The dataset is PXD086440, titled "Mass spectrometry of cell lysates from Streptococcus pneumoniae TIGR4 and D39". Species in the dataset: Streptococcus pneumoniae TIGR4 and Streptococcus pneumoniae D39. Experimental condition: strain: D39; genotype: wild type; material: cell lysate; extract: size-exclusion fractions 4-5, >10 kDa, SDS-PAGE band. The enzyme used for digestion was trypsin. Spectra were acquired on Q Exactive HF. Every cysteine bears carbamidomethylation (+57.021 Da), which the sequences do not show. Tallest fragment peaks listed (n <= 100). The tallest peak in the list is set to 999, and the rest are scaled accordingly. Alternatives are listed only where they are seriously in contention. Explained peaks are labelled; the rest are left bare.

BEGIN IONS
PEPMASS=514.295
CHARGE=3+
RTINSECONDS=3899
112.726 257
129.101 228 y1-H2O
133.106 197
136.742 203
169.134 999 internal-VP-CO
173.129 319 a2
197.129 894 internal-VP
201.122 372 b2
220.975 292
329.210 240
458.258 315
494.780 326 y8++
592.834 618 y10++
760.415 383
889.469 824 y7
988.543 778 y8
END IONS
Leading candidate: ISGVPVVETLENRK
Posterior probability: 90%
Formula: C67H117N19O22
Calculated monoisotopic mass: 1539.8621 Da
Matched intensity: 74%
Cleavages seen: 4 of 13
Organism: Streptococcus pneumoniae
Precursor neutral mass: 1539.863 Da
Order taken from the database: I1-S2, G3-V4, P5-V6, E8-K14